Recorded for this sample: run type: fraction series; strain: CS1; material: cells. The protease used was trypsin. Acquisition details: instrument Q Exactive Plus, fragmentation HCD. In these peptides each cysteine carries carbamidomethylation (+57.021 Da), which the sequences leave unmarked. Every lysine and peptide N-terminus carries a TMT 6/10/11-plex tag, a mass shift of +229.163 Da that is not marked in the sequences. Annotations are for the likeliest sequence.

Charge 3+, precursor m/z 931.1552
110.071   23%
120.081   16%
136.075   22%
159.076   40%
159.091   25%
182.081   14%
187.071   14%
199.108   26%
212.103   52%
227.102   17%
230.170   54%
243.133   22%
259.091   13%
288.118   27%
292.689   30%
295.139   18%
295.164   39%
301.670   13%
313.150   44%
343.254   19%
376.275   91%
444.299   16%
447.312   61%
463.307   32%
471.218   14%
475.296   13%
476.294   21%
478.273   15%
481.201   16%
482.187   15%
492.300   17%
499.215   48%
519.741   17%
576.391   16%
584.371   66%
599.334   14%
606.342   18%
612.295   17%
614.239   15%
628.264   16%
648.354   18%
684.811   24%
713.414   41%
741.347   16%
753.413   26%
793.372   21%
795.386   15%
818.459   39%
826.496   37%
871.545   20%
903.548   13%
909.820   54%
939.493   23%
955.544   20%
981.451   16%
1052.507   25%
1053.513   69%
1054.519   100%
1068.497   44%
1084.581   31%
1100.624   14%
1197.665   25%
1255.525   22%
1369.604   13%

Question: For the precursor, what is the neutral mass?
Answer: 2790.444 Da; that is (m/z − 1.00728) times 3.

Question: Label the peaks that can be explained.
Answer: 376.275 y_1+ +K | 447.312 y_2+ +A | 584.371 y_3+ +H | 292.689 y_3++ | 713.414 y_4+ +E | 826.496 y_5+ +L | 955.544 y_6+ +E | 478.273 y_6++ | 1084.581 y_7+ +E | 1197.665 y_8+ +L | 599.334 y_8++ | 648.354 b_4+ | 795.386 b_5+ +M[Oxidation] | 981.451 b_7+ +GE | 1255.525 b_10+ +GCG | 909.820 precursor-CH4SO+++ | 110.071 imm(H) | 120.081 imm(F) | 230.170 whole tag

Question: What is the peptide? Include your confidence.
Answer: DGFVM[Oxidation]GEGCGILLLEELEHAK (very strong)

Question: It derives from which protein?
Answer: 3-oxoacyl-[acyl-carrier-protein] synthase 2 (fabF, A0ABX6NFX6), residues 227 to 247.

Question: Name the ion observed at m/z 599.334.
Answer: The peak at m/z 599.334 comes from y_8++, that is, the last 8 residues (LEELEHAK), charge 2+.